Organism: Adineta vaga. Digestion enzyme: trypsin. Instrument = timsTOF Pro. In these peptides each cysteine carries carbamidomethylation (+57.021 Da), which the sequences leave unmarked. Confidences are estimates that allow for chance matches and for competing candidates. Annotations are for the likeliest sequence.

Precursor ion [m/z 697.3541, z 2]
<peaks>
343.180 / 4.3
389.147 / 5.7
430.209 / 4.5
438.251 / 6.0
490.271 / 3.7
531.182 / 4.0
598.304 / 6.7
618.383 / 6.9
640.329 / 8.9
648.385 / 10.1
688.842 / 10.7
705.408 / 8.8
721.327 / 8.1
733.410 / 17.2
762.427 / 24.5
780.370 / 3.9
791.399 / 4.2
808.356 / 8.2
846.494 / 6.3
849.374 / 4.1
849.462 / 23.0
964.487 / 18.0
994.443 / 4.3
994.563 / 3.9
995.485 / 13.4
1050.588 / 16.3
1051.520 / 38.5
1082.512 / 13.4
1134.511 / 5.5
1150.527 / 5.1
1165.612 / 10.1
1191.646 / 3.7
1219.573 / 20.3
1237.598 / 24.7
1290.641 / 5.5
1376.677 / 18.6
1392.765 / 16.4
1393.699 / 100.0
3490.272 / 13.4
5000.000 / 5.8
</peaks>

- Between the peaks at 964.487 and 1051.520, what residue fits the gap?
  That is a gap of 87.033, so it matches serine (S) (residue mass 87.032).

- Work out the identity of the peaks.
  343.180 (b3) | 389.147 (int WSD) | 430.209 (b4) | 438.251 (y4) | 648.385 (y6) | 688.842 (p-NH3++) | 705.408 (y7) | 762.427 (y8) | 849.462 (y9) | 964.487 (y10) | 1051.520 (y11) | 1150.527 (b12) | 1237.598 (y12)

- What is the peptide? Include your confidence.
  GVWSDSGGPLGHPK
Assignment confidence: high, 90%

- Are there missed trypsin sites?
  None present.

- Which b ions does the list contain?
  b3, b4 and b12.